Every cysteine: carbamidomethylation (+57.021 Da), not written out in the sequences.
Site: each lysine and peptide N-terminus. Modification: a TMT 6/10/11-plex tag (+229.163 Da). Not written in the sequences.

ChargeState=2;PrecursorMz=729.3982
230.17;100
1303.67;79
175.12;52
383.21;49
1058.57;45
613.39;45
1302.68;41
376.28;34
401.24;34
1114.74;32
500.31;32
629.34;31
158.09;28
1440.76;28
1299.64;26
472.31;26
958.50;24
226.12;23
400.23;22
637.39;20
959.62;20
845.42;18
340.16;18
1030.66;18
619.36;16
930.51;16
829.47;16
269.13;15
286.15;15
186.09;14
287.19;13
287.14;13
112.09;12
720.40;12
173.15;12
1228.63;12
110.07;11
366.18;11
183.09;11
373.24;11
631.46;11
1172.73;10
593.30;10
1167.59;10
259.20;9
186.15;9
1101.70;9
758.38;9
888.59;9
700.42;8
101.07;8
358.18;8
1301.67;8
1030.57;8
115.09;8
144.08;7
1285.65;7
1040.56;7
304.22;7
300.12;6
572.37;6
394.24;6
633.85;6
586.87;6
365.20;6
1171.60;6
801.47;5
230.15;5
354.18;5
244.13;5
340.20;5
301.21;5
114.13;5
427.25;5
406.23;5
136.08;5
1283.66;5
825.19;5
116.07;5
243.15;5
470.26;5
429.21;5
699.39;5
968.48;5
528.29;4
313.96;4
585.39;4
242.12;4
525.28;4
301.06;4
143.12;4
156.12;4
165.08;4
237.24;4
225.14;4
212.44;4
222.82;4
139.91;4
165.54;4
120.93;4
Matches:
1. GNVISETQPQR: 0.99
PTMs: only the fixed ones
Formula: C58[13C]4H105N18[15N]O21
Theoretical neutral mass: 1456.7837 Da
Backbone bonds with an ion: 9 of 10
Precursor neutral mass: 1456.782 Da
Order not fixed by the main ion series: P9-Q10
What each peak is:
| m/z | ion |
|---|---|
| 101.07 | imm Q |
| 112.09 | imm R-NH3 |
| 158.09 | y1-NH3+ |
| 175.12 | y1+ |
| 230.17 | whole tag |
| 259.20 | a1+ |
| 286.15 | y2-NH3+ |
| 287.19 | b1+ |
| 354.18 | QPQ internal |
| 373.24 | a2+ |
| 383.21 | y3-NH3+ |
| 400.23 | y3+ |
| 401.24 | b2+ |
| 472.31 | a3+ |
| 500.31 | b3+ |
| 528.29 | y4+ |
| 585.39 | a4+ |
| 613.39 | b4+ |
| 629.34 | y5+ |
| 700.42 | b5+ |
| 720.40 | prec-H2O++ |
| 758.38 | y6+ |
| 801.47 | a6+ |
| 829.47 | b6+ |
| 845.42 | y7+ |
| 930.51 | b7+ |
| 958.50 | y8+ |
| 1040.56 | b8-H2O+ |
| 1058.57 | b8+ |
| 1171.60 | y10+ |

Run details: The sample derives from Cupriavidus necator H16. Experimental condition: strain: H16; material: cells. Protein cleavage by trypsin. Run on Q Exactive. Processing: isotope clusters collapsed and converted to charge 1; other peaks left as measured.